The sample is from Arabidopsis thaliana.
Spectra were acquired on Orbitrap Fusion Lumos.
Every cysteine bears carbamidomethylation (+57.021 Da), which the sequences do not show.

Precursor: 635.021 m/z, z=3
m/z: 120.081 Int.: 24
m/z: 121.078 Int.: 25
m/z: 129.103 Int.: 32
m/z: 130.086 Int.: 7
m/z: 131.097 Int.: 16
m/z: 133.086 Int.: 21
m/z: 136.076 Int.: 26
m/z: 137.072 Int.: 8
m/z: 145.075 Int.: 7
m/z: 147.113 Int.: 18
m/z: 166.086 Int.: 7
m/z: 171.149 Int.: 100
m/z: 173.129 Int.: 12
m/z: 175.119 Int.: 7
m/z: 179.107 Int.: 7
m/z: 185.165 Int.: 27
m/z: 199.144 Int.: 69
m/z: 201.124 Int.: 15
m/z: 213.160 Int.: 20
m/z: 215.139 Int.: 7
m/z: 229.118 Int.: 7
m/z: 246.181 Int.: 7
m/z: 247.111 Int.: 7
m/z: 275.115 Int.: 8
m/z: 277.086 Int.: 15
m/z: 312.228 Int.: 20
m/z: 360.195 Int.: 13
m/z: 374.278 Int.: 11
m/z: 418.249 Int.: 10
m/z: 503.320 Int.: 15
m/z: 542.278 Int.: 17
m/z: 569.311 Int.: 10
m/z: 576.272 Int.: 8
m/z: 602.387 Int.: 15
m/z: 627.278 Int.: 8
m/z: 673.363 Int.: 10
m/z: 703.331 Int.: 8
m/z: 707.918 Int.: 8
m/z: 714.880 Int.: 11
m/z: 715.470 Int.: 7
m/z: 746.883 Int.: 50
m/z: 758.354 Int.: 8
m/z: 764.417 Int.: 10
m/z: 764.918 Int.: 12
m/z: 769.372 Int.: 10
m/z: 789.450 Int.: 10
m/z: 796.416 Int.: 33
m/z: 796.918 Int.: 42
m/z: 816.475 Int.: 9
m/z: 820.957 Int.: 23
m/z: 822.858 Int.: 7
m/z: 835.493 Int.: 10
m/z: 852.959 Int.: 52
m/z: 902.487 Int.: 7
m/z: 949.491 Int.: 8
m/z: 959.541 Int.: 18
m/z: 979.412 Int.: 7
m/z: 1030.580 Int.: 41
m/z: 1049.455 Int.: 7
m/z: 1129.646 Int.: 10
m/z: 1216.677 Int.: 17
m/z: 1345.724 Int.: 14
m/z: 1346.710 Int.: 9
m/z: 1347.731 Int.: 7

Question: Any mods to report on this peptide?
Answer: Modified: yes (oxidation on M5).

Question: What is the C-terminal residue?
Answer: It is lysine (K).

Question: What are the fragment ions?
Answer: {"129.103": "y1-H2O", "130.086": "y1-NH3", "147.113": "y1", "171.149": "a2", "185.165": "int. VL-CO", "199.144": "b2", "201.124": "int. VE-CO", "213.160": "int. VL", "229.118": "int. VE", "246.181": "y2", "247.111": "int. VM[Oxidation]", "277.086": "int. M[Oxidation]E", "312.228": "b3", "360.195": "int. LVM[Oxidation]", "374.278": "y3", "503.320": "y4", "602.387": "y5", "673.363": "y12²⁺", "714.880": "y13-CH4SO²⁺", "715.470": "y6", "746.883": "y13²⁺", "764.417": "y14-CH4SO²⁺", "764.918": "y14-CH4SO²⁺ iso1", "796.416": "y14²⁺", "796.918": "y14²⁺ iso1", "820.957": "y15-CH4SO²⁺", "852.959": "y15²⁺", "902.487": "y16²⁺", "959.541": "y8", "1030.580": "y9", "1129.646": "y10", "1216.677": "y11", "1345.724": "y12", "1346.710": "y12 iso1", "1347.731": "y12 iso2"}

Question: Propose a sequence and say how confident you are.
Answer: VVLVM[Oxidation]ESVADELVEKVK, probability 99%